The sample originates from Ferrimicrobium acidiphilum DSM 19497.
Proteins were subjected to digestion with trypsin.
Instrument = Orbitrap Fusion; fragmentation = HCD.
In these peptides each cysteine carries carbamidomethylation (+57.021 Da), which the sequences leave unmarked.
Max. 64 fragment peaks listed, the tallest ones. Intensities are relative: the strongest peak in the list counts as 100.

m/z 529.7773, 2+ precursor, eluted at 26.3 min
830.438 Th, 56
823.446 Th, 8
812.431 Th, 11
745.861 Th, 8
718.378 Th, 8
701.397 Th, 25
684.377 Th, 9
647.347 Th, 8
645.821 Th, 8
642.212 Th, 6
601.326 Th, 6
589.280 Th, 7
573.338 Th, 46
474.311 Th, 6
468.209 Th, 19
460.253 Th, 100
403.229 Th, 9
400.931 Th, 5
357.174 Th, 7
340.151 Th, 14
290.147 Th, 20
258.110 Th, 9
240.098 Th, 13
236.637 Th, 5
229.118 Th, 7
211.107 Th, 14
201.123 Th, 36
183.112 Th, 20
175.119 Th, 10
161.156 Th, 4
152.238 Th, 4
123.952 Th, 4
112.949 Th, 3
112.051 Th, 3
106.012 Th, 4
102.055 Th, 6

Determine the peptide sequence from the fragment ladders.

The precursor m/z of 529.7773 at charge 2+ translates to a neutral mass of 1057.540 Da.

The y ions, taken from the C-terminus, build up from water plus a proton (19.018):
y1 175.119: +156.101 = R
y2 290.147: +115.028 = D
y3 403.229: +113.082 = L/I
y4 460.253: +57.024 = G
y5 573.338: +113.085 = L/I
y6 701.397: +128.059 = Q
y7 830.438: +129.041 = E
From the end of the y ladder to the whole peptide (MH+): 228.11 = perhaps D + L/I, or E + V, or M + P (order unknown)

The steps fix (228.11 Da)EQLGLDR, where a mass stands for residues that they leave open. Mass does not tell L from I, so L stands for either.

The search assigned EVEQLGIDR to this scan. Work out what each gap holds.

EV accounts for the 228.11 gap (calc. 228.111).
Whole peptide: calculated 1057.540 Da, measured 1057.540.

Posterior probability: 99%
Ions assigned: a1 102.055 | y1 175.119 | a2 201.123 | b2-H2O 211.107 | b2 229.118 | EQ-H2O internal 240.098 | EQ internal 258.110 | y2 290.147 | b3-H2O 340.151 | y3 403.229 | y4 460.253 | b4-H2O 468.209 | y5 573.338 | y6 701.397 | y7-H2O 812.431 | y7 830.438